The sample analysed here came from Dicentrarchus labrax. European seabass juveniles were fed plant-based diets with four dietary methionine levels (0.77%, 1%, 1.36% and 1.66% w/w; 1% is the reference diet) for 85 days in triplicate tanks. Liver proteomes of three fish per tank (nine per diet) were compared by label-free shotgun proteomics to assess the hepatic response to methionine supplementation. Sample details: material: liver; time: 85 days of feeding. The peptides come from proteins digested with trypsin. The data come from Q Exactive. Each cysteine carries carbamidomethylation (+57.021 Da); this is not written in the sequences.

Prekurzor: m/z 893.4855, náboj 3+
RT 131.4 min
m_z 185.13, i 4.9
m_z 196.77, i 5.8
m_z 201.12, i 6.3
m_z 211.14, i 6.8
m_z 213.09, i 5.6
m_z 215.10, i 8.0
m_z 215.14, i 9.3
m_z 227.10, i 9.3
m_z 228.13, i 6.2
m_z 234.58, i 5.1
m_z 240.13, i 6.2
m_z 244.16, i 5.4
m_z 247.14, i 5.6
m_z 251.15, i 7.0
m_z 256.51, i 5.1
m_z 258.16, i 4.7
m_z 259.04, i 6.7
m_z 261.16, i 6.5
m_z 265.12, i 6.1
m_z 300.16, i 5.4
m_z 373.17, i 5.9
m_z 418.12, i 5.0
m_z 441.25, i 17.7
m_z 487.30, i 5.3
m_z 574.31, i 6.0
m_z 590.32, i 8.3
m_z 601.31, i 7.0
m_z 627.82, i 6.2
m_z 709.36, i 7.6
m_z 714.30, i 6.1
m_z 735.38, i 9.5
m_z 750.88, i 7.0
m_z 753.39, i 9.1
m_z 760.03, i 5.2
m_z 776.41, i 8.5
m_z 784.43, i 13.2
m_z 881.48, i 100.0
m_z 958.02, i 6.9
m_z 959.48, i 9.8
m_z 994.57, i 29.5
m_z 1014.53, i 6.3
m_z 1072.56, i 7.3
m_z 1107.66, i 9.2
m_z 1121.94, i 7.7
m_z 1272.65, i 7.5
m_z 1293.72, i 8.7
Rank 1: KEGNASGTTLLEALDAILPPARPTDK
Confidence: high, 90%
Next best: none
Calculated mass: 2677.4287 Da
Matched intensity: 57%
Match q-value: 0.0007
Order not fixed by the main ion series: K1-L10, P20-K26
Assignments: 784.43 y7; 881.48 y8; 441.25 y8^2+; 994.57 y9; 1107.66 y10; 1293.72 y12; 959.48 b10; 1072.56 b11; 601.31 b12^2+; 1272.65 b13; 750.88 b15^2+; 240.13 b2-18; 627.82 b13-18^2+; 185.13 internal AL; 211.14 internal LP; 215.14 internal TL; 300.16 internal ALD